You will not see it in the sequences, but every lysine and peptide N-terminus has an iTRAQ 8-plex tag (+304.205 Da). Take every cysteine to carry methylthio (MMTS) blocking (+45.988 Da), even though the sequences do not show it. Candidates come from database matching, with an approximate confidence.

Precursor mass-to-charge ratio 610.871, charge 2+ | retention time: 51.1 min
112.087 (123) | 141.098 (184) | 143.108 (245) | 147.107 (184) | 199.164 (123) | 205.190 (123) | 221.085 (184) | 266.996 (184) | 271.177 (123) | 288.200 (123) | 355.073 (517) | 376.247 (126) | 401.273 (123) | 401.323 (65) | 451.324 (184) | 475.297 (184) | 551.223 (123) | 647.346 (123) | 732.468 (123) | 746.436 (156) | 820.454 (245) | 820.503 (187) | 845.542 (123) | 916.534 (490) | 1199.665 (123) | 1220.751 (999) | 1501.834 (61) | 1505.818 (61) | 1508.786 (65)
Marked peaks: 288.200: y2 | 647.346: y5 | 746.436: y6 | 376.247: b1 | 820.454: b5 | 271.177: y2-NH3 | 112.087: imm. R-NH3
Hits:
  AVVMDLLR [99%]
Explained intensity: 18% | Bond coverage: 5 of 7 | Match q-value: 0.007 | Source protein: Acetyl-CoA carboxylase 1 (ACACA, Q13085) | Observed mass: 1219.727 Da | Stretches of unproven order: M4-D5, L7-R8

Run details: Sample organism: Homo sapiens. Digestion protease: trypsin. Instrument: TripleTOF 5600.